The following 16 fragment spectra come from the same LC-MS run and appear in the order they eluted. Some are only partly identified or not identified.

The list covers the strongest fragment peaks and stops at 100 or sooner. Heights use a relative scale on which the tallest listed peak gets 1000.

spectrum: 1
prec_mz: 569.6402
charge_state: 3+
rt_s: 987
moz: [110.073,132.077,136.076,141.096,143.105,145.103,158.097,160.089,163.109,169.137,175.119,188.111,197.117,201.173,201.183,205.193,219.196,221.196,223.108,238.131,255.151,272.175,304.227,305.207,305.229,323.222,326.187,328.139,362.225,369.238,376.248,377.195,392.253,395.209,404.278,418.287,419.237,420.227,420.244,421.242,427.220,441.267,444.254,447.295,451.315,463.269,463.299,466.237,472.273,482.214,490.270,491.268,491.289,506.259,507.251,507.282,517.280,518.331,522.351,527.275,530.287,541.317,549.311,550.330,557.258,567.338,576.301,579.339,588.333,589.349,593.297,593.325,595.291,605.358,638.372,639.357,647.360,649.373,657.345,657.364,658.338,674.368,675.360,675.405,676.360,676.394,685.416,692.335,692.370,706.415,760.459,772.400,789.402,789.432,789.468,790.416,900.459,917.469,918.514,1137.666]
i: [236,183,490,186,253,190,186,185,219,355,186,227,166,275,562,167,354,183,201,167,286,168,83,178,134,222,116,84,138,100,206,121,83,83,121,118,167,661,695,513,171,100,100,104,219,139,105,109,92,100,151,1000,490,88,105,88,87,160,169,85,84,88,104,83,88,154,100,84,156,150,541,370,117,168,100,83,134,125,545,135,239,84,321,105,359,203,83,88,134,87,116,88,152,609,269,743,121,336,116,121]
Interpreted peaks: 136.076 imm Y; 175.119 y(1); 272.175 y(2); 326.187 y(3)-NH3; 395.209 y(7)(2+); 420.244 b(1); 427.220 internal-PSIE; 491.268 b(2); 507.282 y(9)-H2O(2+); 588.333 b(3); 593.297 y(5); 657.345 b(4)-H2O; 674.368 y(6)-H2O; 675.360 b(4); 676.360 b(4) isotope; 692.370 y(6); 772.400 y(7)-NH3; 789.432 y(7); 900.459 y(8)-H2O
Assignment: [iTRAQ8plex]-DAPSIEPVSYAPR isolated at M+1
How sure: 99%
Molecular formula: C69[13C]7H120N19[15N]O24; Cleavages seen: 9 of 12

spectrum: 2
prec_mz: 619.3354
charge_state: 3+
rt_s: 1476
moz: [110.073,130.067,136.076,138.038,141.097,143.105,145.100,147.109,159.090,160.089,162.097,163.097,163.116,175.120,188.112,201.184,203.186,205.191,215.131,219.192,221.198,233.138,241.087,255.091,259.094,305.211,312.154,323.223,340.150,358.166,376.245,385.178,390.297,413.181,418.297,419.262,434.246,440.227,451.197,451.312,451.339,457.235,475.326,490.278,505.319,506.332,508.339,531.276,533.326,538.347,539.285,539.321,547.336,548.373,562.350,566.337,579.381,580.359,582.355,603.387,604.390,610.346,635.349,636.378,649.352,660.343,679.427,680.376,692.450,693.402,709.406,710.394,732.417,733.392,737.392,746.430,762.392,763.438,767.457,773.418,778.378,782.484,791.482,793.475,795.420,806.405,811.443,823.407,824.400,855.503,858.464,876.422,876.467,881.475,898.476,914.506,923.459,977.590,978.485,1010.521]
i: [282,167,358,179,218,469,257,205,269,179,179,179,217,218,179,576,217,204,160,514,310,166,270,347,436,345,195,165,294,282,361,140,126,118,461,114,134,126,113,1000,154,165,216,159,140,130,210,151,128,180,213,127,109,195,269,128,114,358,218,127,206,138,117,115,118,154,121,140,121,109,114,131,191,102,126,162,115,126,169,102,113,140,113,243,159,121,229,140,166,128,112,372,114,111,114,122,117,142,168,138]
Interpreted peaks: 159.090 imm W; 305.211 tag ion; 390.297 a(1); 418.297 b(1); 451.312 y(1); 490.278 y(5)(2+); 505.319 a(2); 533.326 b(2); 566.337 y(2); 680.376 y(3); 762.392 b(4); 793.475 y(4); 876.422 b(5)
Assignment: [iTRAQ8plex]-LDDNNWLNDK[iTRAQ8plex] isolated at M+1
How sure: 99%
Molecular formula: C67[13C]14H127N21[15N]2O26; Cleavages seen: 8 of 9; Source protein: alpha-amylase (Ahy_B03g062616, A0A444ZUQ8); Taxon: Arachis hypogaea

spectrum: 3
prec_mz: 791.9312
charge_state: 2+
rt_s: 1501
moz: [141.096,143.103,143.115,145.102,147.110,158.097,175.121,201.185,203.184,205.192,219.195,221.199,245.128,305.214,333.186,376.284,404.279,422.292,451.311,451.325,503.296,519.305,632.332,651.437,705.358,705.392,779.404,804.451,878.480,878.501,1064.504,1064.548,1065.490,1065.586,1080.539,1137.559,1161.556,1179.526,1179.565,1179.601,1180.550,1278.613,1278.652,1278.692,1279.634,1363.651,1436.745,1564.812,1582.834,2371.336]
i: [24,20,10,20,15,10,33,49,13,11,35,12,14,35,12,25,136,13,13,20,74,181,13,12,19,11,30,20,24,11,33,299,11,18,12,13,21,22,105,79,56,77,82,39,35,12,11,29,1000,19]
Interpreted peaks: 175.121 y(1); 245.128 y(2)-NH3; 305.214 tag ion; 333.186 y(3); 376.284 a(1); 404.279 b(1); 503.296 y(5); 519.305 b(2); 632.332 y(6); 779.404 y(7); 804.451 b(5); 878.480 y(8); 1064.548 y(10); 1080.539 b(7); 1137.559 b(8); 1161.556 y(11)-H2O; 1179.565 y(11); 1582.834 parent
Assignment: [iTRAQ8plex]-VN[Deamidated]GEVFEGIASR
How sure: 90%
Molecular formula: C62[13C]7H111N18[15N]O23; Mass error: +10.9 ppm; Cleavages seen: 9 of 11

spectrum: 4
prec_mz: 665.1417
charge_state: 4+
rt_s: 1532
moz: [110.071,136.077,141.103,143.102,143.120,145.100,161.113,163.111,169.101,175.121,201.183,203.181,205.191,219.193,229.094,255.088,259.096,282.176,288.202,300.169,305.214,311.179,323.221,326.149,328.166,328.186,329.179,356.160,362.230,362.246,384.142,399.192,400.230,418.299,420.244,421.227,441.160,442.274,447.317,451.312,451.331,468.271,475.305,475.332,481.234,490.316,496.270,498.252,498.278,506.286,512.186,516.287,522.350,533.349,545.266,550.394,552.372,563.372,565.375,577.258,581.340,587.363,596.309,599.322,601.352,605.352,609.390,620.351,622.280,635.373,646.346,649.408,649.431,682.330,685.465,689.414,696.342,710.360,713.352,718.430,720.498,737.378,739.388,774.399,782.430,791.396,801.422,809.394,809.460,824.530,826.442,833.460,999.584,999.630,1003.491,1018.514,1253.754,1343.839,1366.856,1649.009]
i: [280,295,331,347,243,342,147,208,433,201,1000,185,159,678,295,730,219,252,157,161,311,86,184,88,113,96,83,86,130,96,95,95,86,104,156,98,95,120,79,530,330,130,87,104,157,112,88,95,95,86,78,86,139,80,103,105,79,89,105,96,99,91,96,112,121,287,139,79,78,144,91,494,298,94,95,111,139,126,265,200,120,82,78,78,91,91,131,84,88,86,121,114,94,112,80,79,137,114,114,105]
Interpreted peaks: 143.120 a(2); 399.192 b(4); 451.312 y(1); 481.234 b(5)-NH3; 552.372 y(2); 649.408 y(3); 696.342 b(7)-NH3; 713.352 b(7); 809.394 b(8)-NH3; 824.530 y(10)(2+); 826.442 b(8); 1253.754 y(6); 1366.856 y(7)
Assignment: AVNNVNTIIAPALIGK[iTRAQ8plex]DPTK[iTRAQ8plex]
How sure: 80%

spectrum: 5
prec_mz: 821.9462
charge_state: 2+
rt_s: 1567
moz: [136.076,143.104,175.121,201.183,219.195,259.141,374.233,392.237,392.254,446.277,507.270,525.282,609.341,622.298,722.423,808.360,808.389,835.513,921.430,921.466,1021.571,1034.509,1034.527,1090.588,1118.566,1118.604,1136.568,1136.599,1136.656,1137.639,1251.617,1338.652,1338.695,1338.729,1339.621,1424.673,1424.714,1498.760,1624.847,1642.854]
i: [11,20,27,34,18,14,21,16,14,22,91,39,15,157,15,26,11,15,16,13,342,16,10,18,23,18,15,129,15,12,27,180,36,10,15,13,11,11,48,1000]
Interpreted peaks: 136.076 imm Y; 175.121 y(1); 259.141 y(2)-NH3; 392.237 b(1); 446.277 y(4); 507.270 b(2); 609.341 y(5); 622.298 b(3); 722.423 y(6); 808.360 b(5); 835.513 y(7); 921.430 b(6); 1021.571 y(9); 1034.527 b(7); 1118.566 y(10)-H2O; 1136.599 y(10); 1251.617 y(11); 1642.854 parent
Assignment: [iTRAQ8plex]-SDN[Deamidated]GEILYGLTR
How sure: 90%
Molecular formula: C64[13C]7H115N18[15N]O25; Mass error: +15.9 ppm; Cleavages seen: 8 of 11; Source protein: O-methyltransferase domain-containing protein (Ahy_B08g093550, A0A444Y6D7); Taxon: Arachis hypogaea

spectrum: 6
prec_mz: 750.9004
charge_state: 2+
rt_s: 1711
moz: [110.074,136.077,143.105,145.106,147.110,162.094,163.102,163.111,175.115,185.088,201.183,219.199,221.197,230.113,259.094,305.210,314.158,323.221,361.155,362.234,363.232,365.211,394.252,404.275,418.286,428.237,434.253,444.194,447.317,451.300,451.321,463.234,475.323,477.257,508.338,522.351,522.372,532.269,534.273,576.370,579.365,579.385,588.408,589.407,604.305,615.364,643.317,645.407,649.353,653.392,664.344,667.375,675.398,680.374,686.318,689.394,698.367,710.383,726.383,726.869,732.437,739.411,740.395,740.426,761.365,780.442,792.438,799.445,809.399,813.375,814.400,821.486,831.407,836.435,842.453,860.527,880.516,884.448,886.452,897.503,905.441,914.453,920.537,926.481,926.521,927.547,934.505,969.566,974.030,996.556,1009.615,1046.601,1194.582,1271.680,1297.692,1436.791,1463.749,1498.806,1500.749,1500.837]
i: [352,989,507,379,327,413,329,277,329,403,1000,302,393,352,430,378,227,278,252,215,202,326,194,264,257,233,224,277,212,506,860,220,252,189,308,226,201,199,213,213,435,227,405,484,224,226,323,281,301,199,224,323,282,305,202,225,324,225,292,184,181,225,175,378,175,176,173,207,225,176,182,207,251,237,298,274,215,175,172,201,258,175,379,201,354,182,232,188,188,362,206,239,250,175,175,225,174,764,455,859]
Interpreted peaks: 230.113 b(2); 361.155 b(3); 444.194 b(4)-H2O; 451.321 y(1); 522.351 y(2); 653.392 y(3); 740.426 y(4); 761.365 b(6); 926.521 y(5); 1271.680 y(8)
Assignment: TQMTLWSMAK[iTRAQ8plex]
How sure: 90%
Molecular formula: C59[13C]7H109N16[15N]O18S2; Mass error: +5.3 ppm; Cleavages seen: 7 of 9; Source protein: Alpha-galactosidase (Ahy_A03g010637, A0A445DN10); Taxon: Arachis hypogaea

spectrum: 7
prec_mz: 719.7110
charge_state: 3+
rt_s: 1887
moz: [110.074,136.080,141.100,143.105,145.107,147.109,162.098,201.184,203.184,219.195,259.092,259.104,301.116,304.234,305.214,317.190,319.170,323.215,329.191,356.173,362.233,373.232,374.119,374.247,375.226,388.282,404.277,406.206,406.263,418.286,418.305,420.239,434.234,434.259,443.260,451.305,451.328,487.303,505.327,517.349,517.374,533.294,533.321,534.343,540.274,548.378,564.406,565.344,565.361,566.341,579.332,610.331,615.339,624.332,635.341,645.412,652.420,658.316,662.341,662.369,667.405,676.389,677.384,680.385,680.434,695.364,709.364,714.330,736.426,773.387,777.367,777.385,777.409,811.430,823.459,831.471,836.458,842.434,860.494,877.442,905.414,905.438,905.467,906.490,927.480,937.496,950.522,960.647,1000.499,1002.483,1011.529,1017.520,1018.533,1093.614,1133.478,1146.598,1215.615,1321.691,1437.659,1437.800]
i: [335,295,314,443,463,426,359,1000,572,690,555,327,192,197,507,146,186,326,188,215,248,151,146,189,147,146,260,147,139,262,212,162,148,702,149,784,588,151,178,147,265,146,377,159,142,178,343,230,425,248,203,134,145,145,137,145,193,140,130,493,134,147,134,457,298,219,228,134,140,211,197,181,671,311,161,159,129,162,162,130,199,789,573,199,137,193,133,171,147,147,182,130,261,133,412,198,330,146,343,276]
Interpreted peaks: 305.214 tag ion; 406.263 a(1); 434.259 b(1); 505.327 a(2); 533.321 b(2); 565.361 y(2); 662.369 b(3); 680.385 y(3); 777.385 b(4); 811.430 y(4); 905.438 b(5); 1011.529 y(6); 1018.533 b(6); 1146.598 b(7); 1215.615 b(8)-H2O
Assignment: [iTRAQ8plex]-EVEDQLQSLMN[Deamidated]NK[iTRAQ8plex]
How sure: 80%
Other possibilities: [iTRAQ8plex]-EVEDQLQSLMNN[Deamidated]K[iTRAQ8plex] (prob. 15%)

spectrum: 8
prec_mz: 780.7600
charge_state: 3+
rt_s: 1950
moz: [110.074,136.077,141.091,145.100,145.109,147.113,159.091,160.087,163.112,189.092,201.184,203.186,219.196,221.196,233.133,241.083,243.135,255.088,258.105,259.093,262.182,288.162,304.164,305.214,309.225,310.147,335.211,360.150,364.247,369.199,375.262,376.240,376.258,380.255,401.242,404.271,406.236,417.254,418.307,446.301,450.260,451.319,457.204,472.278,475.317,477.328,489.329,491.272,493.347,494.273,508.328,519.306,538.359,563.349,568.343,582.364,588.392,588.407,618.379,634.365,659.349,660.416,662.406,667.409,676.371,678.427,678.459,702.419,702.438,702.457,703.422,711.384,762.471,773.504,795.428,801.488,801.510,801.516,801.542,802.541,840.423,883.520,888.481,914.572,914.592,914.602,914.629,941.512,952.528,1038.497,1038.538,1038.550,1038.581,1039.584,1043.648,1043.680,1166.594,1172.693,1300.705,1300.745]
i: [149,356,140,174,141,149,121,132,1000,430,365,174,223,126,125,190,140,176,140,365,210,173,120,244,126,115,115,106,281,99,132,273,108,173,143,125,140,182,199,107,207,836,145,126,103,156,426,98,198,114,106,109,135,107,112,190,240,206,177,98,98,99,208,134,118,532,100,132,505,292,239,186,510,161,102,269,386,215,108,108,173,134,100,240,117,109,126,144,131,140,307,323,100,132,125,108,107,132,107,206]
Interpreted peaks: 305.214 tag ion; 451.319 y(1); 489.329 b(2); 582.364 y(2); 588.407 b(3); 702.438 b(4); 801.516 b(5); 914.602 b(6); 1038.550 y(6); 1043.648 b(7); 1166.594 y(7); 1172.693 b(8); 1300.745 b(9)
Assignment: [iTRAQ8plex]-ALVNVLEEQPTEEMK[iTRAQ8plex] isolated at M+2
How sure: 98%
Molecular formula: C88[13C]14H172N24[15N]2O33S; Cleavages seen: 10 of 14

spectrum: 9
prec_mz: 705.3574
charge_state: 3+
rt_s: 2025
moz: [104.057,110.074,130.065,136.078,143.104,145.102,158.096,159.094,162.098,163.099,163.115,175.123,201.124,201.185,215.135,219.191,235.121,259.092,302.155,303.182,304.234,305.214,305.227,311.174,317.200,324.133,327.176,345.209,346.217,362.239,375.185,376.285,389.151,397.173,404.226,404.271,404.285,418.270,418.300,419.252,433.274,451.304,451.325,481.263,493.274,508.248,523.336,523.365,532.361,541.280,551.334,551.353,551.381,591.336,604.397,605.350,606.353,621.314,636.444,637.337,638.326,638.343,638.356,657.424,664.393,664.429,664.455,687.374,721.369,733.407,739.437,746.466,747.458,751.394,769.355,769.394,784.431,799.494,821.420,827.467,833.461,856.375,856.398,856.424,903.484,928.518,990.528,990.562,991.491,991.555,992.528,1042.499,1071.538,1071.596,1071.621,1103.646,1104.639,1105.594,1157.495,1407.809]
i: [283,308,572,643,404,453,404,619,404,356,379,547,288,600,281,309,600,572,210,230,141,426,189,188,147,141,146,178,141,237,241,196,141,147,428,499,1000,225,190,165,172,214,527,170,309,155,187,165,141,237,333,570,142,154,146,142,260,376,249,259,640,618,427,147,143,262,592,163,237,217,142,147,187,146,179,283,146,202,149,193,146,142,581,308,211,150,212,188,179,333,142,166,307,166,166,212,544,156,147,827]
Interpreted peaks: 110.074 imm H; 136.078 imm Y; 159.094 imm W; 305.214 tag ion; 376.285 a(1); 404.226 y(4); 404.285 b(1); 541.280 y(5); 551.353 b(2); 621.314 y(6)-NH3; 636.444 a(3); 638.343 y(6); 664.429 b(3); 856.398 y(8); 1042.499 y(9); 1157.495 y(10)
Assignment: [iTRAQ8plex]-VFIYEDWSMPHSAAR isolated at M+1
How sure: 99%
Molecular formula: C90[13C]7H141N24[15N]O26S; Cleavages seen: 9 of 14

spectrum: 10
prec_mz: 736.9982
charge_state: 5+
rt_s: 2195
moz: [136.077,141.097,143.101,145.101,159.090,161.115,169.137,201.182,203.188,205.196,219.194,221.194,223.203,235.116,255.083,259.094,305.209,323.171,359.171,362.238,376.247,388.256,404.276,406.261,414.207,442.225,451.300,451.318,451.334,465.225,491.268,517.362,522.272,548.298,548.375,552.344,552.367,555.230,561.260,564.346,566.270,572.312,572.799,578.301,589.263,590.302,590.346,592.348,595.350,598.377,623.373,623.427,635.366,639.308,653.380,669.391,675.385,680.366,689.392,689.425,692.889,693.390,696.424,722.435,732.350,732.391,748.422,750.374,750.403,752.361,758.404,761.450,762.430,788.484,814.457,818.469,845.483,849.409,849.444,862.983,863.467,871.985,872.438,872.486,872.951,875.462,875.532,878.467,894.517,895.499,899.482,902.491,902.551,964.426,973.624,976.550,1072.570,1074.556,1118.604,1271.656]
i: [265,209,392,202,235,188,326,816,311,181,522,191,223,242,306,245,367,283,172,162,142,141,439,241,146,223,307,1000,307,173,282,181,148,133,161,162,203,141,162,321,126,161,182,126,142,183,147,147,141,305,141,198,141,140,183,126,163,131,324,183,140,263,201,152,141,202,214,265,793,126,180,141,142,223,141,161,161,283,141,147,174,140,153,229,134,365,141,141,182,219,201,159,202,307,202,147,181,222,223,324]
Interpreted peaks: 159.090 imm W; 323.171 internal-PPQ; 406.261 b(1); 451.318 y(1); 552.367 y(2); 564.346 a(2); 592.348 b(2); 675.385 b(3)-H2O; 693.390 b(3); 732.391 b(4)-H2O; 750.403 b(4); 814.457 y(12)-H2O(2+); 862.983 y(13)-H2O(2+); 863.467 y(13)-NH3(2+); 871.985 y(13)(2+); 872.486 y(13)(2+) isotope; 894.517 y(6); 1072.570 b(7); 1271.656 b(9)
Assignment: [iTRAQ8plex]-TWTGPPQAQILMNPVPPHQEFIN[Deamidated]GVATK[iTRAQ8plex]
How sure: 85%
Molecular formula: C154[13C]14H262N42[15N]2O46S; Mass error: -2.7 ppm; Cleavages seen: 10 of 27

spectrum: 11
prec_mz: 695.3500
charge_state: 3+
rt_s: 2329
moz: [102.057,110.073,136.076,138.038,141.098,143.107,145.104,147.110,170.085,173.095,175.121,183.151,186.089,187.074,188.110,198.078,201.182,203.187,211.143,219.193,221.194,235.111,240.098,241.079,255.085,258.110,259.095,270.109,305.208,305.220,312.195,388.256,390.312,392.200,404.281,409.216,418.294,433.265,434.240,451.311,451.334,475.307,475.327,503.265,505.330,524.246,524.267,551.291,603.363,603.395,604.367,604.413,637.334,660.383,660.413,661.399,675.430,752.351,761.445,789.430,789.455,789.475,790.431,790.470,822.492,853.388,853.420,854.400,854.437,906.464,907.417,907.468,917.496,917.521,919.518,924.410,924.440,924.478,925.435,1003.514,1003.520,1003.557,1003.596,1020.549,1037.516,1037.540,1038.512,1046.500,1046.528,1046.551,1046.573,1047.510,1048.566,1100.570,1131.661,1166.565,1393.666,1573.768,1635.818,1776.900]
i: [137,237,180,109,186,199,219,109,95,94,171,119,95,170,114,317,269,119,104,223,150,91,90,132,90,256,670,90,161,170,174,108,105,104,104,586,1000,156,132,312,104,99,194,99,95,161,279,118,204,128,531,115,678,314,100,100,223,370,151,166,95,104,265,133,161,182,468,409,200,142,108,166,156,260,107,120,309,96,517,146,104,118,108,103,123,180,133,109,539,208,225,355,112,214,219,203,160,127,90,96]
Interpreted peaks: 175.121 y(1); 392.200 y(3)-NH3; 409.216 y(3); 418.294 b(1); 475.327 b(2); 524.246 y(4); 604.367 b(3); 637.334 y(5); 752.351 y(6); 790.431 b(5); 853.420 y(7); 907.417 y(8)-NH3; 924.440 y(8); 1037.516 y(9); 1038.512 y(9) isotope; 1047.510 b(7); 1166.565 y(10)
Assignment: [iTRAQ8plex]-LGQ[Deamidated]GEQELATDLDFSR
How sure: 80%
Other possibilities: [iTRAQ8plex]-LGQGEQELATDLDFSR isolated at M+1 (prob. 10%)

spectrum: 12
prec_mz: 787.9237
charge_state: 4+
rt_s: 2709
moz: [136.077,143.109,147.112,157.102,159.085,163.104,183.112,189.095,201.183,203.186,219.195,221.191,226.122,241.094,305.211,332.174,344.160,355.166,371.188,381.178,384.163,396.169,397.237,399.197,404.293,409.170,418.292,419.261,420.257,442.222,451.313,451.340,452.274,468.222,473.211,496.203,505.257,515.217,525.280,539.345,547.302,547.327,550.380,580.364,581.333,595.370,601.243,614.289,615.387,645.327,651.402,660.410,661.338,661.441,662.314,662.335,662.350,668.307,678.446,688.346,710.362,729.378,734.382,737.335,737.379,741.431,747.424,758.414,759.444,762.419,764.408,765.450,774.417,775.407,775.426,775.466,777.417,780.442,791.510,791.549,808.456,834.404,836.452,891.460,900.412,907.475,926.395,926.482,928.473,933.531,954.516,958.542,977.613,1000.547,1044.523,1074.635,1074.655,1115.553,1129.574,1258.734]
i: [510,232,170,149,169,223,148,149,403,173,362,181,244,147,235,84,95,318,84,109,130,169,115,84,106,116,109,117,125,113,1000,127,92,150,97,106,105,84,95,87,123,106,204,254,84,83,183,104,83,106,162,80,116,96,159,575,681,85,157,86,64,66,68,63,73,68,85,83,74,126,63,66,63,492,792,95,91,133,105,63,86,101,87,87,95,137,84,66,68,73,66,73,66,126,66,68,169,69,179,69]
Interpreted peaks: 136.077 imm Y; 305.211 tag ion; 419.261 b(1); 451.313 y(1); 468.222 internal-PSPW; 525.280 internal-PWLQ; 550.380 y(2); 645.327 b(3)-NH3; 662.335 b(3); 678.446 y(3); 747.424 a(4); 775.426 b(4); 977.613 y(5); 1000.547 b(6); 1074.655 y(6); 1129.574 b(7); 1258.734 y(8)
Assignment: [iTRAQ8plex]-NQDIPQEYTYYGIPSPWLQVK[iTRAQ8plex] isolated at M+1
How sure: 99%
Molecular formula: C133[13C]14H219N33[15N]2O41; Cleavages seen: 11 of 20

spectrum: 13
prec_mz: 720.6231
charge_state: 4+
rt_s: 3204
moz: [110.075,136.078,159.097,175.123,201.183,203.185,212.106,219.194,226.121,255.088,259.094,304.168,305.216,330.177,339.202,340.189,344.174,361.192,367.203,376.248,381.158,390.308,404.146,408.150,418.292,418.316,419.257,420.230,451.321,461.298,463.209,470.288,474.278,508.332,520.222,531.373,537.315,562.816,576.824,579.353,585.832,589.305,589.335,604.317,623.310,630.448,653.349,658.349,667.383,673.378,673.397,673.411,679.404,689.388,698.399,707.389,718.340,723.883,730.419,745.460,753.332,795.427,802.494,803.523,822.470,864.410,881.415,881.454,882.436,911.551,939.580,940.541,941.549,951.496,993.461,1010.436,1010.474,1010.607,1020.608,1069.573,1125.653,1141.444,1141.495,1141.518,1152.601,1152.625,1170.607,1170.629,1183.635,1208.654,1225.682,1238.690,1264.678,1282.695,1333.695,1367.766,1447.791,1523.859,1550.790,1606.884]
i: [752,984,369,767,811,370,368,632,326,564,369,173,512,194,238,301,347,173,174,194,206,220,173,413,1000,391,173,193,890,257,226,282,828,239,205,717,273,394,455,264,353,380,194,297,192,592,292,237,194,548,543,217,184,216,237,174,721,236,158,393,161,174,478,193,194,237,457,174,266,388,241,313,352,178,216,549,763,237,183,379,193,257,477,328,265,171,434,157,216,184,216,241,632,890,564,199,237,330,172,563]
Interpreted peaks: 136.078 imm Y; 344.174 y(2)-NH3; 361.192 y(2); 390.308 a(1); 418.292 b(1); 470.288 b(6)(2+); 474.278 y(3); 531.373 b(2); 562.816 b(8)(2+); 589.305 y(4); 630.448 b(3); 689.388 b(11)-H2O(2+); 698.399 b(11)(2+); 718.340 y(5); 802.494 b(5); 881.415 y(6); 1010.474 y(7); 1010.607 b(7); 1141.495 y(8); 1208.654 b(9)-NH3; 1225.682 b(9); 1264.678 b(10)-H2O; 1282.695 b(10); 1523.859 b(12); 1606.884 b(13)-H2O
Assignment: [iTRAQ8plex]-IIVN[Deamidated]GHANTGLQTLMEYEDIWR isolated at M+1
How sure: 90%
Molecular formula: C121[13C]7H200N33[15N]O39S; Cleavages seen: 18 of 21

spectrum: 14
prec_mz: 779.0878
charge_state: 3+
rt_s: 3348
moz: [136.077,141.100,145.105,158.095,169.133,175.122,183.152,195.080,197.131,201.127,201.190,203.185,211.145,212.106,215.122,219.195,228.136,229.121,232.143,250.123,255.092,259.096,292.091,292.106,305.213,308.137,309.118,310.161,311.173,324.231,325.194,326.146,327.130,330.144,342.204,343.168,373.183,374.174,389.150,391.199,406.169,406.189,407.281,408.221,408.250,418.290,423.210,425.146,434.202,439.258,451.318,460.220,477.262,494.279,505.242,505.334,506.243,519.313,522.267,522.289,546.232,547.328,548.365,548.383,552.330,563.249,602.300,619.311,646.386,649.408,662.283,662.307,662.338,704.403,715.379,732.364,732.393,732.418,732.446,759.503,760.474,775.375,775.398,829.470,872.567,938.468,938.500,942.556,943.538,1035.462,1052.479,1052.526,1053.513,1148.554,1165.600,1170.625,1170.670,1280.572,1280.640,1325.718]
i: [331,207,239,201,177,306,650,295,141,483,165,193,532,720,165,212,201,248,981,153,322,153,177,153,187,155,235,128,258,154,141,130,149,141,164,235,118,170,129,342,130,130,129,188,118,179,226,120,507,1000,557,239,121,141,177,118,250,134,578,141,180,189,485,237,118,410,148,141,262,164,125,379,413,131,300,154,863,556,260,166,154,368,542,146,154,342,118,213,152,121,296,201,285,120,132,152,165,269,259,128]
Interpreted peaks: 136.077 imm Y; 158.095 y(1)-NH3; 175.122 y(1); 195.080 b(2)-NH3; 212.106 b(2); 232.143 y(2); 308.137 b(3)-H2O; 309.118 b(3)-NH3; 311.173 internal-NPV; 324.231 internal-IPL; 326.146 b(3); 330.144 y(3)-NH3; 342.204 internal-LID; 406.169 b(4)-NH3; 423.210 b(4); 434.202 y(4); 439.258 internal-PLID; 494.279 a(5); 505.242 b(5)-NH3; 522.267 b(5); 546.232 y(5)-NH3; 563.249 y(5); 602.300 b(6)-NH3; 619.311 b(6); 662.307 y(6); 715.379 b(7)-NH3; 732.393 b(7); 775.398 y(7); 829.470 b(8); 938.468 y(8); 942.556 b(9); 1035.462 y(9)-NH3; 1052.526 y(9); 1148.554 y(10)-NH3; 1165.600 y(10); 1170.670 b(11); 1280.640 y(11)
Assignment: NPNPVPIPLIDINYLVESDGR
How sure: 99%
Molecular formula: C105H167N27O33; Mass error: +8.4 ppm; Cleavages seen: 18 of 20

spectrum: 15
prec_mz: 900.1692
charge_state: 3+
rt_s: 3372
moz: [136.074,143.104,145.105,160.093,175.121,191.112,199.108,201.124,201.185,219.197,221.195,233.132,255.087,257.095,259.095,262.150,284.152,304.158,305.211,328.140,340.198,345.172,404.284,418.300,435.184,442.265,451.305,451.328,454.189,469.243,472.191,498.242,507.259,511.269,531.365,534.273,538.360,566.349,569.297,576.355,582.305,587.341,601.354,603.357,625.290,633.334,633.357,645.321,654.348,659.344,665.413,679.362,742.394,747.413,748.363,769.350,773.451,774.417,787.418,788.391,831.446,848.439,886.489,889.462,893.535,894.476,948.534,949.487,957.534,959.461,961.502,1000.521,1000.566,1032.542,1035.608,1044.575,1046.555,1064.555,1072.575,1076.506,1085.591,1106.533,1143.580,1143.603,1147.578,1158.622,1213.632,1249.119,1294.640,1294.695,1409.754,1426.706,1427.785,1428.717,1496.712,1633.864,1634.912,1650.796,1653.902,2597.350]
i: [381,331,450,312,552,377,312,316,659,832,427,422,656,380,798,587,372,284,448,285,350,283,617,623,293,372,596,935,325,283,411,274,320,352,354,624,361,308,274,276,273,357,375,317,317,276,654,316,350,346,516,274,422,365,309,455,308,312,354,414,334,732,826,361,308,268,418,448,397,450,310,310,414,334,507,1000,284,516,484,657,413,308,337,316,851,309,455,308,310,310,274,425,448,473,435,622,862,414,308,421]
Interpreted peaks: 175.121 y(1); 304.158 y(2); 305.211 tag ion; 442.265 b(1); 587.341 y(5); 742.394 b(4); 886.489 y(8); 957.534 y(9); 1044.575 y(10); 1085.591 b(7); 1213.632 b(8); 1294.695 b(9)-H2O; 1409.754 b(10)-H2O; 1653.902 b(12)
Assignment: [iTRAQ8plex]-HSVNTIEQVDILSALADVALER isolated at M+1
How sure: 50%

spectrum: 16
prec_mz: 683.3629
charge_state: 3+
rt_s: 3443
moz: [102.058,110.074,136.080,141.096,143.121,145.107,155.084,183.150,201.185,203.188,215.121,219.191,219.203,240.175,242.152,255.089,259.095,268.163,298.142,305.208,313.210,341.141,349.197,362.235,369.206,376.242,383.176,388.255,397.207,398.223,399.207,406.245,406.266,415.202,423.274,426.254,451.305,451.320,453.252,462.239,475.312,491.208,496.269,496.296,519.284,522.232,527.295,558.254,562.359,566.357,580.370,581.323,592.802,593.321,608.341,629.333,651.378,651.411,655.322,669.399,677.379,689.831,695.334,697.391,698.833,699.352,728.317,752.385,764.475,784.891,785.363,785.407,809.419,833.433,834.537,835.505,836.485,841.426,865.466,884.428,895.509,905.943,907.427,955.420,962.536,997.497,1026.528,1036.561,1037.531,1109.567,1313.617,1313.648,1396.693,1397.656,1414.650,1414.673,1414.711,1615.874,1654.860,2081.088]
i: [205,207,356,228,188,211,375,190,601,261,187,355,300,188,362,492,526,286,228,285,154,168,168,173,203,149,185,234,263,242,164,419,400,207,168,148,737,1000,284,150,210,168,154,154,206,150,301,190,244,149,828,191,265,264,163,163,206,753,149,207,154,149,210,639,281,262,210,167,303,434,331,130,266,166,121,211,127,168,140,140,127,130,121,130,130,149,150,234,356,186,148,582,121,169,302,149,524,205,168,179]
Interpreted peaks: nothing assigned
Assignment: not identified

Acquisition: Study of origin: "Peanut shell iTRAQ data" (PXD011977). Origin (species): Arachis hypogaea. Conditions of this sample: run type: fraction series; material: shell; extract: high-pH reversed-phase peptide fraction; itraq channels: mixed treatment conditions. The proteins were cleaved with trypsin. Data were collected on TripleTOF 5600.